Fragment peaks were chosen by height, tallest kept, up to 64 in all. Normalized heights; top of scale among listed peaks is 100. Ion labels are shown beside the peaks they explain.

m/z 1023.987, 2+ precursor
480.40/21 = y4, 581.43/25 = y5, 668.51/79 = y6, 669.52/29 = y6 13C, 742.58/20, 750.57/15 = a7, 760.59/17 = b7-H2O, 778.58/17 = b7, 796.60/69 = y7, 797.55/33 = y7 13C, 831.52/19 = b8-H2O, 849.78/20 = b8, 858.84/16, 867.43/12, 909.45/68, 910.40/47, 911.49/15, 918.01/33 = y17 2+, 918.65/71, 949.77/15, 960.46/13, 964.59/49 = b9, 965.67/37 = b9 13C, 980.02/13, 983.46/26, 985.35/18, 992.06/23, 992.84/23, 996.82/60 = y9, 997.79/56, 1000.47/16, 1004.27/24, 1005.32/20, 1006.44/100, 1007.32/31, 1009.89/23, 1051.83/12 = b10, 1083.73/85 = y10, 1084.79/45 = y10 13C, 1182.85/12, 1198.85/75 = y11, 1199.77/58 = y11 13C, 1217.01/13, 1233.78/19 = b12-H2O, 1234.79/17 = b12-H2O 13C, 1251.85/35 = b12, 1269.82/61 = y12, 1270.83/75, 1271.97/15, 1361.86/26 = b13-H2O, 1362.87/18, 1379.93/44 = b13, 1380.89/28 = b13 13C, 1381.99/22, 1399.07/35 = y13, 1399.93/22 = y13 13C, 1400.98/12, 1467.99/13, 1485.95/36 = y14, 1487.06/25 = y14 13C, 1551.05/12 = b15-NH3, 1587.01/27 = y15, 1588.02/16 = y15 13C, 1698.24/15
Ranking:
#1 VLTM[Oxidation]TSEADSSLQSTFASR [99%]
Modifications: oxidation on M4 | Explained intensity: 59% | Bond coverage: 12 of 18 | Protein's organism: Selaginella moellendorffii | Stretches of unproven order: V1-L2, T3-M4, S11-L12, F16-R19

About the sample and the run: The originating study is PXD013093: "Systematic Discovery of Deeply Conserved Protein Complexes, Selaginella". Sample species: Selaginella moellendorffii. The sample: run type: fraction series; material: green tissue; extract: native protein extract, size exclusion chromatography; fraction: SEC fraction 04. Digested with trypsin. Run on Orbitrap Fusion Lumos. Low-resolution MS/MS; allow 0.5 m/z on fragment masses.